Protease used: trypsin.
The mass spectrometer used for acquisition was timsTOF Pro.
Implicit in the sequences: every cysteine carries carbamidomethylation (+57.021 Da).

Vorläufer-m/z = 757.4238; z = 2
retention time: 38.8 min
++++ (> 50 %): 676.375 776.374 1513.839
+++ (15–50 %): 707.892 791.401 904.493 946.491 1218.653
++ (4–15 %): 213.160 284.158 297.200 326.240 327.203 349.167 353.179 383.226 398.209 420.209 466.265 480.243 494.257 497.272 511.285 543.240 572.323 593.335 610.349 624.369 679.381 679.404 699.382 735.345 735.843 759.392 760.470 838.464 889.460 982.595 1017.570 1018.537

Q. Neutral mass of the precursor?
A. Taking the proton mass 1.00728 off the m/z and then multiplying by 2 gives 1512.833 Da.

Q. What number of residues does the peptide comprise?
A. It contains 14 residues.

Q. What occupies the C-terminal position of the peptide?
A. Arginine, i.e. R.

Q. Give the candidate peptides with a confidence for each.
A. VPVSNLIDPAYVAR
Posterior probability: 0.99
Other contenders: none

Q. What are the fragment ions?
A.
mz,ion
284.158,internal-PVS
383.226,b4
480.243,b5-NH3
497.272,b5
511.285,internal-PVSNL
593.335,b6-NH3
610.349,b6
624.369,internal-PVSNLI
676.375,y6
699.382,y13-NH3(2+)
707.892,y13(2+)
791.401,y7
838.464,b8
904.493,y8
1017.570,y9
1218.653,y11
1513.839,precursor

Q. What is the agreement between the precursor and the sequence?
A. The calculated m/z equals 757.4223; accordingly, the error equals +2.0 ppm.